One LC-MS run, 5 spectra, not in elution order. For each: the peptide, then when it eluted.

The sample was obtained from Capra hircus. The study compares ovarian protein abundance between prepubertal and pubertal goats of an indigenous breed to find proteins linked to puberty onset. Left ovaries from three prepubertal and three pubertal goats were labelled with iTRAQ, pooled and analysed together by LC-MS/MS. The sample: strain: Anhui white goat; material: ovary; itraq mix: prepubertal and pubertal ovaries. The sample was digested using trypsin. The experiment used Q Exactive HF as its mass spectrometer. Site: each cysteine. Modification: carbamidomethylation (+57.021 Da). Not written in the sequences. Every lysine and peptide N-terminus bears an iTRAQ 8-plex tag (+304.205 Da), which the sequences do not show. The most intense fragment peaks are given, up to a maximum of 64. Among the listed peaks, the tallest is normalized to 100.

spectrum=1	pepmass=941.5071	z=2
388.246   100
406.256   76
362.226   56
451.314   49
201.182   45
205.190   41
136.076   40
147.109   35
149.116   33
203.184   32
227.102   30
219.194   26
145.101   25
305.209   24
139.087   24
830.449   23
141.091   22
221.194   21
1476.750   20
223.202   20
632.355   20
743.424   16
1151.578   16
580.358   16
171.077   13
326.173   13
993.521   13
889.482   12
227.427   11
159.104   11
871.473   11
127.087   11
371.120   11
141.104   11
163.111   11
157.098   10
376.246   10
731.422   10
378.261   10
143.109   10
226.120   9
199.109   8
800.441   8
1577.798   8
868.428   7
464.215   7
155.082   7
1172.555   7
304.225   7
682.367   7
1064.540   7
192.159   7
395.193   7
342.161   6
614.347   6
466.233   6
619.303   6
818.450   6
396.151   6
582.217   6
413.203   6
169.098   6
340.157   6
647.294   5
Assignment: TPEVSAYSYEK (0.99)
Identified fragments: 136.076 [Imm-Y]; 305.209 [cleaved tag]; 378.261 [a1]; 406.256 [b1]; 413.203 [int. PEVS]; 451.314 [y1]; 580.358 [y2]; 614.347 [b3-H2O]; 632.355 [b3]; 647.294 [int. PEVSAY]; 731.422 [b4]; 743.424 [y3]; 800.441 [b5-H2O]; 818.450 [b5]; 830.449 [y4]; 871.473 [b6-H2O]; 889.482 [b6]; 993.521 [y5]; 1064.540 [y6]; 1151.578 [y7]; 1476.750 [y10]
tR = 34.2 min

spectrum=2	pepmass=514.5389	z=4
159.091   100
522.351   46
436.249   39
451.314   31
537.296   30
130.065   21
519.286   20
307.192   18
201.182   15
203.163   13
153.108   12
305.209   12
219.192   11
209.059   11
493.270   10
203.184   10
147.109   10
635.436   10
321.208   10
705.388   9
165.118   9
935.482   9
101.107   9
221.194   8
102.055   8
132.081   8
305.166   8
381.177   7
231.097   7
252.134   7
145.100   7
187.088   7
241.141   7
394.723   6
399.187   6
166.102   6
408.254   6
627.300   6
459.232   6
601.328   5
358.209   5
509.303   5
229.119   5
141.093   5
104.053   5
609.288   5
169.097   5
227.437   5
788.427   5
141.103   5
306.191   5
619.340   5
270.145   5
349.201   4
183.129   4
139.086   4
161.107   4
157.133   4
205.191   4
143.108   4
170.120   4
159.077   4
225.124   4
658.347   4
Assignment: MTPATELDAWLAK (0.99)
Identified fragments: 102.055 [Imm-E]; 104.053 [Imm-M]; 159.091 [Imm-W]; 169.097 [int. PA]; 231.097 [int. TE]; 305.209 [cleaved tag]; 399.187 [int. PATE]; 408.254 [a1]; 436.249 [b1]; 451.314 [y1]; 509.303 [a2]; 519.286 [b2-H2O]; 522.351 [y2]; 537.296 [b2]; 635.436 [y3]; 705.388 [b4]; 788.427 [b5-H2O]
tR = 56.2 min

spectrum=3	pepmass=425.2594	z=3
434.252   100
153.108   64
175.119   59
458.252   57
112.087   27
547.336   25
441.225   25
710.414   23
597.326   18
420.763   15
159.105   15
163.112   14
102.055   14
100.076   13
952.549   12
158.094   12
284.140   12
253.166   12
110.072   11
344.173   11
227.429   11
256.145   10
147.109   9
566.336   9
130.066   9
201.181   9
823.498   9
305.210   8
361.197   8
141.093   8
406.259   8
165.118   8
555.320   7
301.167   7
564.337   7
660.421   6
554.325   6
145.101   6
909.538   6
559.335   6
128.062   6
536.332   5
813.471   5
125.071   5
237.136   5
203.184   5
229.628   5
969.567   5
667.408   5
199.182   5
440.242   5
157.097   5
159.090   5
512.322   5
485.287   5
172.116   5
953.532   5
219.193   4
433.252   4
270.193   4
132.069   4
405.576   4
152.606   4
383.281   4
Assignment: EILRPWR (0.99)
Identified fragments: 102.055 [Imm-E]; 112.087 [Imm-R-NH3]; 158.094 [y1-NH3]; 159.090 [Imm-W]; 175.119 [y1]; 229.628 [y3++]; 256.145 [int. PW-CO]; 270.193 [int. LR]; 284.140 [int. PW]; 305.210 [cleaved tag]; 344.173 [y2-NH3]; 361.197 [y2]; 406.259 [a1]; 420.763 [y6++]; 434.252 [b1]; 440.242 [y3-H2O]; 441.225 [y3-NH3]; 458.252 [y3]; 547.336 [b2]; 597.326 [y4-NH3]; 660.421 [b3]; 710.414 [y5-NH3]; 823.498 [y6-NH3]
tR = 36.9 min

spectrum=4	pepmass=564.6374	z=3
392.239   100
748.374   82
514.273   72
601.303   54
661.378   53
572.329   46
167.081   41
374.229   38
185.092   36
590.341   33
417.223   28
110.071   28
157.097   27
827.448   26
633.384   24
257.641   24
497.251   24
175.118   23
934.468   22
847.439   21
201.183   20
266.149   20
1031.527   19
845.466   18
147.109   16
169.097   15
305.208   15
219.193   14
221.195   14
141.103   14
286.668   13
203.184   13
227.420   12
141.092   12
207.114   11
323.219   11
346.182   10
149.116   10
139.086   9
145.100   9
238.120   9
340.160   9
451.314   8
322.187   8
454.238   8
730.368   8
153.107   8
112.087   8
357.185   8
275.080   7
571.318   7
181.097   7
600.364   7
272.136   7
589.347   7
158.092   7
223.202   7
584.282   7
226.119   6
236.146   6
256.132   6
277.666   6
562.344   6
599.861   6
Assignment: SPTAPSVFSPAGNR (0.99)
Identified fragments: 112.087 [Imm-R-NH3]; 141.103 [int. AP-CO]; 157.097 [int. PS-CO]; 158.092 [y1-NH3]; 167.081 [int. PS-H2O]; 169.097 [int. AP]; 175.118 [y1]; 185.092 [int. PS]; 226.119 [int. PAG]; 257.641 [y5++]; 272.136 [y2-NH3]; 340.160 [int. PAGN]; 346.182 [y3]; 392.239 [b1]; 417.223 [y4]; 497.251 [y5-NH3]; 514.273 [y5]; 562.344 [a3]; 572.329 [b3-H2O]; 584.282 [y6-NH3]; 590.341 [b3]; 601.303 [y6]; 633.384 [a4]; 661.378 [b4]; 730.368 [y7-H2O]; 748.374 [y7]; 827.448 [b6-H2O]; 845.466 [b6]; 847.439 [y8]; 934.468 [y9]; 1031.527 [y10]
tR = 35.6 min

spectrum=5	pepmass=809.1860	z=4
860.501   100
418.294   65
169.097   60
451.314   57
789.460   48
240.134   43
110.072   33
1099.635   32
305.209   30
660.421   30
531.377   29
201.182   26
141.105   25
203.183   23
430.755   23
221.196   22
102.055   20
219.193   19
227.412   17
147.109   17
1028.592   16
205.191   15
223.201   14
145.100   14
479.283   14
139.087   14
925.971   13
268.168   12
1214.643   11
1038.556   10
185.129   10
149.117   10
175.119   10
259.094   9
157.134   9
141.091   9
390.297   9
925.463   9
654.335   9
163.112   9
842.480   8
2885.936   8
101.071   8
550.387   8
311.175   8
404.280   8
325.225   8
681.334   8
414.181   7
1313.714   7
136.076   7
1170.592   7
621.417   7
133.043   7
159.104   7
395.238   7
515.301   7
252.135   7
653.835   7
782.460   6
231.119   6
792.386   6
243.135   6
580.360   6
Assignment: IIEEAPAAIATPAVFEHMEQCAVK (0.99)
Identified fragments: 101.071 [Imm-Q]; 102.055 [Imm-E]; 110.072 [Imm-H]; 133.043 [Imm-C(cam)]; 157.134 [int. AI-CO]; 169.097 [int. AP]; 185.129 [int. AI]; 240.134 [int. APA]; 243.135 [int. IE]; 259.094 [int. EE]; 390.297 [a1]; 418.294 [b1]; 451.314 [y1]; 531.377 [b2]; 550.387 [y2]; 621.417 [y3]; 653.835 [y8++]; 654.335 [y8++ iso1]; 660.421 [b3]; 681.334 [int. PAVFEH]; 789.460 [b4]; 842.480 [b5-H2O]; 860.501 [b5]; 925.463 [y13++]; 925.971 [y13++ iso1]; 1028.592 [b7]; 1038.556 [y6]; 1099.635 [b8]; 1214.643 [y20-NH3++]
tR = 56.3 min